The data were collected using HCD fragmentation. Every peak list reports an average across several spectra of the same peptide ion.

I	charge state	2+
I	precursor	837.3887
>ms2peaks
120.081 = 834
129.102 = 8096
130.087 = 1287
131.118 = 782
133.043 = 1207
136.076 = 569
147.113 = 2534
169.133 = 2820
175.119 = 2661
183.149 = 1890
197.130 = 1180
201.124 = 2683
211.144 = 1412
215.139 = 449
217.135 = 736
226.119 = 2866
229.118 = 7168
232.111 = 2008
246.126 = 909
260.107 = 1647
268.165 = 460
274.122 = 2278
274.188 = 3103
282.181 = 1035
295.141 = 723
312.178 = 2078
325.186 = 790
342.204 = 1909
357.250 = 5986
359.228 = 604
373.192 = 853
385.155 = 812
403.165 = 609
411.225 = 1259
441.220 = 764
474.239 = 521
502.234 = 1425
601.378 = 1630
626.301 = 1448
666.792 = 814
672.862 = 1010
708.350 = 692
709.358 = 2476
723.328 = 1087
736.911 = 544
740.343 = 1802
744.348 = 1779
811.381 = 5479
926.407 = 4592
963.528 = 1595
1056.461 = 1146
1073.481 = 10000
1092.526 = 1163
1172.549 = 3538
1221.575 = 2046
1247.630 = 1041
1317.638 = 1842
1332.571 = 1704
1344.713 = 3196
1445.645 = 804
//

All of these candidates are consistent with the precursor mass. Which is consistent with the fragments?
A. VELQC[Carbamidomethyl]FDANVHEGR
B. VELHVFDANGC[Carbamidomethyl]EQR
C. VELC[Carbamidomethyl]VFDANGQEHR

C, which is VELC[Carbamidomethyl]VFDANGQEHR. The number of matched b and y ions is 7 for A, 7 for B and 15 for C.

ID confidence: firm
Peak identities:
y1: 175.119
y2: 312.178
y3: 441.220
y5: 626.301
y6: 740.343
y7: 811.381
y8: 926.407
y9: 1073.481
y10: 1172.549
y11: 1332.571
y11^2: 666.792
y12^2: 723.328
b2: 229.118
b3: 342.204
b4: 502.234
a2: 201.124
a4: 474.239
int(C[Carbamidomethyl]V-CO): 232.111
int(LC[Carbamidomethyl]-CO): 246.126
int(C[Carbamidomethyl]V): 260.107
int(LC[Carbamidomethyl]): 274.122
int(LC[Carbamidomethyl]V): 373.192
int(ELC[Carbamidomethyl]-H2O): 385.155
int(ELC[Carbamidomethyl]): 403.165
F immonium: 120.081
C(cam) immonium: 133.043